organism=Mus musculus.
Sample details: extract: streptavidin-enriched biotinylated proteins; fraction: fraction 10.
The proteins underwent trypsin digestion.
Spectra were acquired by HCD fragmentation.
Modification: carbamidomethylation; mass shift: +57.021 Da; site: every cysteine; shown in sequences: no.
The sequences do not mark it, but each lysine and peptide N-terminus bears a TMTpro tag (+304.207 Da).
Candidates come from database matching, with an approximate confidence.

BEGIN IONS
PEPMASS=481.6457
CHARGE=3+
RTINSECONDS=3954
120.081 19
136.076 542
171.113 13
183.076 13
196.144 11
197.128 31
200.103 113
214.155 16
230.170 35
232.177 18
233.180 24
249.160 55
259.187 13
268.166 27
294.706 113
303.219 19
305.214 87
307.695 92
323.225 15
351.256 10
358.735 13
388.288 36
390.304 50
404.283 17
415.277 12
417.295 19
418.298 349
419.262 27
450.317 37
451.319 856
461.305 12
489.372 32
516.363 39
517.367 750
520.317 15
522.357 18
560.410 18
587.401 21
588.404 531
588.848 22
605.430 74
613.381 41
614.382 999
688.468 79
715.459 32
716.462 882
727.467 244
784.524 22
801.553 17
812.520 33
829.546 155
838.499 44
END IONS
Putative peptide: LVAQLYK [near certain, 99%]
Chemical formula: C56[13C]14H117N11[15N]4O16
Mass error: -0.1 ppm
Intensity explained: 87%
Bond coverage: 6 of 6
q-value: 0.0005
Protein's organism: Mus musculus
Neutral mass: 1441.915 Da
Order taken from the database: none
Assigned peaks: 451.319 = y1+ +K, 614.382 = y2+ +Y, 307.695 = y2++, 727.467 = y3+ +L, 418.298 = b1+ +L, 517.367 = b2+ +V, 588.404 = b3+ +A, 716.462 = b4+ +Q, 829.546 = b5+ +L, 838.499 = y4-NH3+, 812.520 = b5-NH3+, 390.304 = a1+, 489.372 = a2+, 560.410 = a3+, 688.468 = a4+, 801.553 = a5+, 171.113 = internal-VA, 200.103 = internal-AQ, 136.076 = immonium Y, 305.214 = tag ion